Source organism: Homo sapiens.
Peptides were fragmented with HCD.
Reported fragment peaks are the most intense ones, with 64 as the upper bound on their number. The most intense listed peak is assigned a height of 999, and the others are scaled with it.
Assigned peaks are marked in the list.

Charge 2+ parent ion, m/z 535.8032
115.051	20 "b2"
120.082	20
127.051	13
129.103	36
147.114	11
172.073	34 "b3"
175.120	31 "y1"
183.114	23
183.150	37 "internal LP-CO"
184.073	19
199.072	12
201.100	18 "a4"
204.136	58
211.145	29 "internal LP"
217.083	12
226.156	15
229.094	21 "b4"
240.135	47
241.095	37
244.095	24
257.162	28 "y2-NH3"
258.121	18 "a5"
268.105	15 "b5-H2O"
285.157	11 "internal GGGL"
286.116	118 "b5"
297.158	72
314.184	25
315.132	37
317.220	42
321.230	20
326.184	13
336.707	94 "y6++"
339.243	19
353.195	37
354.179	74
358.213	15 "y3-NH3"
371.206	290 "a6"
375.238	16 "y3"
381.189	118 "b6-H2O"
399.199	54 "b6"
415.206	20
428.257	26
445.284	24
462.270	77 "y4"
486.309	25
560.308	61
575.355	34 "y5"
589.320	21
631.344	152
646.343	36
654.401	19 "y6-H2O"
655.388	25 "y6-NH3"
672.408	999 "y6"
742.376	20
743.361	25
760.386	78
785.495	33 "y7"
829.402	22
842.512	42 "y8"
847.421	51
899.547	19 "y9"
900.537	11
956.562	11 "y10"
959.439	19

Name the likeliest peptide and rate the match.
1. GGGGGLPISTVR - 0.99

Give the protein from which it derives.
Cyclin-dependent kinase 4 (CDK4, P11802), residues 44 to 55.

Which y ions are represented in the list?
y1, y3, y4, y5, y6, y7, y8, y9 and y10.

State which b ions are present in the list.
b2, b3, b4, b5 and b6.

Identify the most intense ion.
Ion y6 is the peak at m/z 672.408: the last 6 residues (PISTVR), charge 1+.